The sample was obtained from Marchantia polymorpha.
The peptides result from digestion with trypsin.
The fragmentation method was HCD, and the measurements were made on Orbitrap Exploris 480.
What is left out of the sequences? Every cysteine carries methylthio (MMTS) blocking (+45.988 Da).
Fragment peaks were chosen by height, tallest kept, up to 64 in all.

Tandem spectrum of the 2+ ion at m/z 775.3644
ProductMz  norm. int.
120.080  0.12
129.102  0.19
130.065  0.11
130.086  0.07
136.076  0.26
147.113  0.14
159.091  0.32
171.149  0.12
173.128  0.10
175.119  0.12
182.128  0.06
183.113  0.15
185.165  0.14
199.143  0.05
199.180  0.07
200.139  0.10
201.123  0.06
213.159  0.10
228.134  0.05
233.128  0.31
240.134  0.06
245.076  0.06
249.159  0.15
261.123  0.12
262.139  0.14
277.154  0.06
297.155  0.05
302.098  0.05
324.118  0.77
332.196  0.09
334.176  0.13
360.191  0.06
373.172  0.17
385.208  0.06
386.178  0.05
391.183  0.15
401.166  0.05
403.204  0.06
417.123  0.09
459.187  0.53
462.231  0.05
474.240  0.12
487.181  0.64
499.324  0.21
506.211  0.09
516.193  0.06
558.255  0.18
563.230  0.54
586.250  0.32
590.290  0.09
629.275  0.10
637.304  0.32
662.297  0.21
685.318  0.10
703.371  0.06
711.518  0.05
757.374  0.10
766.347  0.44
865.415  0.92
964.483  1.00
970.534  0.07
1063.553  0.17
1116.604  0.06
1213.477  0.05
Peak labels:
m/z 964.48: y8
m/z 865.42: y7
m/z 324.12: b3
m/z 487.18: b4
m/z 459.19: a4
m/z 766.35: y6
m/z 586.25: b5
m/z 637.30: y5
m/z 233.13: int. PY-28
m/z 136.08: immonium Y
m/z 558.26: a5
m/z 1063.55: y9
m/z 171.15: int. VV-28
m/z 474.24: y4
m/z 261.12: int. PY
m/z 175.12: y1
m/z 685.32: b6
m/z 403.20: y3
m/z 360.19: int. PYV
m/z 199.14: int. VV
m/z 386.18: y3-17
Rank 1: (pyro)-QDPYVVVEYANNR
Match probability: 99%
Mods: cyclisation to pyroglutamate on the N-terminus
Calculated monoisotopic mass: 1548.7209 Da
Mass error: -4.3 ppm
Matched intensity: 58%
Bonds covered: 9 of 12
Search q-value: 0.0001
Residues the ladder does not order: Q1-P3